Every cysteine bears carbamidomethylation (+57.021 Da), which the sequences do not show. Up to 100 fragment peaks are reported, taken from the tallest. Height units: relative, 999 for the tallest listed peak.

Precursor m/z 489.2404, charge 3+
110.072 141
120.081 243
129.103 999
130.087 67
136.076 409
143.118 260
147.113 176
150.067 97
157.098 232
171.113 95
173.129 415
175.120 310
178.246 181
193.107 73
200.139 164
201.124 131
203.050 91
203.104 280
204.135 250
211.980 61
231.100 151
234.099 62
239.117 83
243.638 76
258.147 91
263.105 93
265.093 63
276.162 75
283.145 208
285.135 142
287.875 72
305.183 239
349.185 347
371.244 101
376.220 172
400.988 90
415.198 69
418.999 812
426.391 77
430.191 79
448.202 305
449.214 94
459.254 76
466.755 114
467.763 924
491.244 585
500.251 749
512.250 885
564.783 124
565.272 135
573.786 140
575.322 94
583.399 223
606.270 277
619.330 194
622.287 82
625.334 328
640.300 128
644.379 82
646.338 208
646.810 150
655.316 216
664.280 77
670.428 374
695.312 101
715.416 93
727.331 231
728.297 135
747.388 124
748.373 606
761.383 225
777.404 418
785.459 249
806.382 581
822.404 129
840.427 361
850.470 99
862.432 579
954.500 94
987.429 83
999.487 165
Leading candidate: GVYFHTDAAQATGK (very high)
Modified residues: none; Molecular formula: C65H96N18O21; Explained intensity: 34%; Protein match: cysteine desulfurase (nfs-1, O61741); Measured neutral mass: 1464.699 Da; Residues whose order the peaks leave open: G1-V2, D7-A8, A9-Q10
Annotated peaks: 129.103 a2, 500.251 y10(2+), 491.244 y10-H2O(2+), 862.432 y9, 136.076 Y immonium, 448.202 internal YFH, 204.135 y2, 120.081 F immonium, 305.183 y3, 157.098 b2, 761.383 y8, 655.316 y12(2+), 147.113 y1, 376.220 y4, 999.487 y10, 110.072 H immonium, 573.786 y11(2+), 565.272 y11-NH3(2+), 564.783 y11-H2O(2+), 575.322 y6, 243.638 y5-H2O(2+), 130.087 y1-NH3

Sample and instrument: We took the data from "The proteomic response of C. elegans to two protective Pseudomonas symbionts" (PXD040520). Sample: Caenorhabditis elegans. Sample details: material: whole body; genotype: wild type; treatment: Pseudomonas lurida MYb11; time: 12 h post L4 (young adult); medium: peptone-free medium plates. The proteins were cleaved with trypsin. MS2 spectra: HCD, acquired on Orbitrap Fusion Lumos.